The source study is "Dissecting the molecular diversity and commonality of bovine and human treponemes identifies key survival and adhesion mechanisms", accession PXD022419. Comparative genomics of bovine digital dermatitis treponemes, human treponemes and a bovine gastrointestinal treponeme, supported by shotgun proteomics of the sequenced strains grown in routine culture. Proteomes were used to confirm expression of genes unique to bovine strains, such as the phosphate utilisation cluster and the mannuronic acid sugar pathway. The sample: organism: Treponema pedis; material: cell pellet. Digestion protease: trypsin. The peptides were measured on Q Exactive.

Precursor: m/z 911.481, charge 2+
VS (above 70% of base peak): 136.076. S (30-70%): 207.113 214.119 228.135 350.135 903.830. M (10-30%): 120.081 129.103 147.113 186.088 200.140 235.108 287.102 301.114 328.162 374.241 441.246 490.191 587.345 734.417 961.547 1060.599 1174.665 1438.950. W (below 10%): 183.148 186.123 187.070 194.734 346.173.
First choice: YADANINVNIFNVNIK
Confidence: confident
PTMs: none
Chemical formula: C82H128N22O25
Share of listed intensity explained: 86%
Bonds covered: 9 of 15
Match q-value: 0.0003
Protein match: Outer membrane efflux protein (TPE_0412, S5ZY33)
Position in protein: 465-480
Precursor neutral mass: 1820.947 Da
Order not fixed by the main ion series: Y1-A2, A4-I6, N9-I10, N12-V13, N14-I15
Fragment ions: 120.081 -> imm. F | 129.103 -> y1-18 | 136.076 -> imm. Y | 147.113 -> y1 | 186.088 -> internal-AN | 186.123 -> internal-NV-28 | 187.070 -> internal-AD | 200.140 -> internal-NI-28 | 207.113 -> a2 | 214.119 -> internal-NV | 228.135 -> internal-NI | 235.108 -> b2 | 301.114 -> internal-DAN | 328.162 -> internal-NVN | 350.135 -> b3 | 374.241 -> y3 | 441.246 -> internal-NINV | 587.345 -> y5 | 734.417 -> y6 | 961.547 -> y8 | 1060.599 -> y9 | 1174.665 -> y10